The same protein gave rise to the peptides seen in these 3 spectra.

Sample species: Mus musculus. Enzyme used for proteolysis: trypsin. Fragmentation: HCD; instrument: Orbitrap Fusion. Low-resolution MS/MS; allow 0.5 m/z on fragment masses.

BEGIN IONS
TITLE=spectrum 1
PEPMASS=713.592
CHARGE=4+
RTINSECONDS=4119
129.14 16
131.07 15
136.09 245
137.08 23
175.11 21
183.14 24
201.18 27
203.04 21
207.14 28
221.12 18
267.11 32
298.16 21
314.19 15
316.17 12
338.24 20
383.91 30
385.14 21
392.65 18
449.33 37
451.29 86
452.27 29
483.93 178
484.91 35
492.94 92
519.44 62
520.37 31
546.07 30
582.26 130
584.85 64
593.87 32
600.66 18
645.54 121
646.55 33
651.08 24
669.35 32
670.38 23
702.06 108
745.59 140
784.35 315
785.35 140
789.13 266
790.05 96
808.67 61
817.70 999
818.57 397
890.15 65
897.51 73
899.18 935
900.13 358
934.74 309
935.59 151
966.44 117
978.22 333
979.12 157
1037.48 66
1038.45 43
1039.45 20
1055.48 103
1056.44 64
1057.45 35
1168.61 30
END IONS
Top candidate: HEALMSDLSAYGSSIQALREQAQSCR (0.99)
Fragment assignments: y_1 = 175.11, y_3 2+ = 183.14, y_11 2+ = 645.54, y_12 2+ = 702.06, y_13 2+ = 745.59, y_14 2+ = 789.13, y_15 2+ = 817.70, y_16 2+ = 899.18, y_17 2+ = 934.74, y_18 2+ = 978.22, b_2 = 267.11, b_3 = 338.24, b_4 = 451.29, b_5 = 582.26, b_6 = 669.35, b_7 = 784.35, b_8 = 897.51, b_8 2+ = 449.33, b_9 2+ = 492.94, b_10 = 1055.48, b_9-H2O = 966.44, b_9-H2O 2+ = 483.93, b_10-H2O = 1037.48, imm. Y = 136.09, b_4 iso1 = 452.27, b_7 iso1 = 785.35, b_10-H2O iso1 = 1038.45, b_10 iso1 = 1056.44

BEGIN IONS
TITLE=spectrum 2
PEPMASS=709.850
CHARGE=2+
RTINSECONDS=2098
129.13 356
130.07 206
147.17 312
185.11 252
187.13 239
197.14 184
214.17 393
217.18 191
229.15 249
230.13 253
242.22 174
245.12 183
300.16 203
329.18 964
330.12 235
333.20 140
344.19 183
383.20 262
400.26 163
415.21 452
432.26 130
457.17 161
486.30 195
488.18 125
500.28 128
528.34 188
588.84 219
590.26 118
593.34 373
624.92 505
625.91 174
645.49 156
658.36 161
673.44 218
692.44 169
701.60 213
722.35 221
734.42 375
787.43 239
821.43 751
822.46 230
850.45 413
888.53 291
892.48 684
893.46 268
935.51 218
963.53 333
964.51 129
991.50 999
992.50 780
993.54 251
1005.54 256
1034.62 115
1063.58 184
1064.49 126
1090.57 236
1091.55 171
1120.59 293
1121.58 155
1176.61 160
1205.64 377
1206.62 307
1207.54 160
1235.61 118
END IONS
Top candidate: VNDVCTNGQDLIK (0.99)
Fragment assignments: y_1 = 147.17, y_6 = 673.44, y_7 = 787.43, y_8 = 888.53, y_9 = 991.50, y_10 = 1090.57, y_11 = 1205.64, b_2 = 214.17, b_3 = 329.18, y_1-H2O = 129.13, y_2-H2O = 242.22, b_2-NH3 = 197.14, a_4 = 400.26, y_9 iso1 = 992.50, y_10 iso1 = 1091.55, y_11 iso1 = 1206.62

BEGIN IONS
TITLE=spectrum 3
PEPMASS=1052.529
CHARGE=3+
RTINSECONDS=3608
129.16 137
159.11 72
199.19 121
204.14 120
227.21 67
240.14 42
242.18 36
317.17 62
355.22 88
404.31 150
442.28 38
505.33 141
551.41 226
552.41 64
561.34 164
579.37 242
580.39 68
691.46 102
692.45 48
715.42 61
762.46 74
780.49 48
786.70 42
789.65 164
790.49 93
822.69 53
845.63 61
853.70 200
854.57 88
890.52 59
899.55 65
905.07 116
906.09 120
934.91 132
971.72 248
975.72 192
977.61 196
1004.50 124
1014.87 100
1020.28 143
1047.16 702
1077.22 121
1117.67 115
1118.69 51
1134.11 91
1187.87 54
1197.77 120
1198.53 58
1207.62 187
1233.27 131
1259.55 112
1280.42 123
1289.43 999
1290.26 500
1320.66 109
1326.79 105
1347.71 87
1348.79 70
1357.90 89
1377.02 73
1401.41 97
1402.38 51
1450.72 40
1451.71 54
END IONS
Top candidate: LIQSHPESAEDLKEKCTELNQAWTSLGK (0.99)
Fragment assignments: y_2 = 204.14, y_3 = 317.17, y_4 = 404.31, y_5 = 505.33, y_6 = 691.46, y_7 = 762.46, y_8 = 890.52, y_9 = 1004.50, y_10 = 1117.67, y_12 = 1347.71, y_13 = 1450.72, y_23 2+ = 1289.43, y_24 2+ = 1357.90, y_25 2+ = 1401.41, y_27 3+ = 1014.87, b_2 = 227.21, b_3 = 355.22, b_4 = 442.28, b_5 = 579.37, b_11 = 1207.62, b_12 = 1320.66, b_14 2+ = 789.65, b_15 2+ = 853.70, b_16 2+ = 905.07, b_18 2+ = 1020.28, b_21 2+ = 1197.77, b_22 2+ = 1233.27, b_24 2+ = 1377.02, y_1-H2O = 129.16, y_15-H2O 2+ = 845.63, b_5-H2O = 561.34, b_14-H2O 2+ = 780.49, a_2 = 199.19, a_5 = 551.41, imm. W = 159.11, b_5 iso1 = 580.39, y_6 iso1 = 692.45, y_10 iso1 = 1118.69

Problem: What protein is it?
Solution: Spectrin alpha chain, non-erythrocytic 1 (Sptan1, P16546).